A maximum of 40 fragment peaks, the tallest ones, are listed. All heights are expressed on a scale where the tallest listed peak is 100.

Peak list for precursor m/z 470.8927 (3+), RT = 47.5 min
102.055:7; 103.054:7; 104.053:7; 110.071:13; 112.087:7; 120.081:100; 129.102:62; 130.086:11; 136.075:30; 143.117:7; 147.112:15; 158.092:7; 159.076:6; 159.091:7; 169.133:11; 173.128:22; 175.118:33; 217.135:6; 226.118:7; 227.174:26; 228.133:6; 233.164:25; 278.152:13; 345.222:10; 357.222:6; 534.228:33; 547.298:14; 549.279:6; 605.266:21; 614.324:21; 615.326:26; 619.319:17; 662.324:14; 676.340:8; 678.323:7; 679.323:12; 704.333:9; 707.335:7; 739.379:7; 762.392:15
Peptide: RFDDAVVQSDMK
Posterior probability: 90%
Other possibilities: none found
Modified residues: none
Molecular formula: C59H95N17O21S
Mass error: -3.3 ppm
Bonds covered: 5 of 11
Source protein: Heat shock cognate 71 kDa protein (HSPA8, P11142)
Location: 77-88
Taxon: Homo sapiens
Ion assignments:
y1+ 147.112
y2+ 278.152
y6+ 707.335
b4+ 534.228
b5+ 605.266
b6+ 704.333
y1-H2O+ 129.102
y1-NH3+ 130.086
a6+ 676.340
Imm-M 104.053
Imm-R-NH3 112.087
Imm-F 120.081

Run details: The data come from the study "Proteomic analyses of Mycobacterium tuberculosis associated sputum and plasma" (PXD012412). Species in the dataset: Mycobacterium tuberculosis and Homo sapiens. Conditions of this sample: extract: FASP tryptic digest. Protein cleavage by trypsin. The fragmentation method was HCD, and the measurements were made on Q Exactive.